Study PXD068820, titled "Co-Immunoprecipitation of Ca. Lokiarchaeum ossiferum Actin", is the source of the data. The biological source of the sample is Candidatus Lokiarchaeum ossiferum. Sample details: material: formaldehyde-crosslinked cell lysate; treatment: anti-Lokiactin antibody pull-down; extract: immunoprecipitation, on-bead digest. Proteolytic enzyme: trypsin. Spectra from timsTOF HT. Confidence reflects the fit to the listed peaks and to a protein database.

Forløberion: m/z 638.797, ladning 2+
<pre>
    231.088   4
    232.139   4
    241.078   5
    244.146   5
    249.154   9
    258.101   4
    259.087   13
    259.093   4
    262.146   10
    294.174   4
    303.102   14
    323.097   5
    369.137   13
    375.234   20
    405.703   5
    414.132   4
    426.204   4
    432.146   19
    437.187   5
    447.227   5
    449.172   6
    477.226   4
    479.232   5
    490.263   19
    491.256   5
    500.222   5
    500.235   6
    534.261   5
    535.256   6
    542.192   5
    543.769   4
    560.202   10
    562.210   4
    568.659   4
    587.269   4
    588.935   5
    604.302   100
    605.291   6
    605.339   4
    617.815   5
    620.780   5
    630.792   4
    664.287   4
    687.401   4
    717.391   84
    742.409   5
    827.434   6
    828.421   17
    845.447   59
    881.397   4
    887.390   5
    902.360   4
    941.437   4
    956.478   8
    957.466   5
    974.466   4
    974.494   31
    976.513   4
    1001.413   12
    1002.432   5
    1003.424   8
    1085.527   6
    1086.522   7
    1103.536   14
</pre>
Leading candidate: [Acetyl]-MEEQLNDISR (confidence 0.99)
Formula: C51H85N15O21S; Calculated monoisotopic mass: 1275.5765 Da; Bond coverage: 8 of 9; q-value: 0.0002; Protein: Chromosome partition protein Smc (NEF87_002809, A0ABY6HSN6); Residues: 1-10; Taxon: Candidatus Lokiarchaeum; Measured neutral mass: 1275.579 Da
Peaks accounted for:
| m/z | ion |
|---|---|
| 262.146 | y2 |
| 375.234 | y3 |
| 490.263 | y4 |
| 604.302 | y5 |
| 717.391 | y6 |
| 845.447 | y7 |
| 974.494 | y8 |
| 1103.536 | y9 |
| 303.102 | b2 |
| 432.146 | b3 |
| 560.202 | b4 |
| 902.360 | b7 |
| 827.434 | y7-H2O |
| 828.421 | y7-NH3 |
| 956.478 | y8-H2O |
| 957.466 | y8-NH3 |
| 479.232 | y8-NH3^2+ |
| 1085.527 | y9-H2O |
| 1086.522 | y9-NH3 |
| 414.132 | b3-H2O |
| 542.192 | b4-H2O |
| 259.093 | int(EE) |
| 500.235 | int(EEQL) |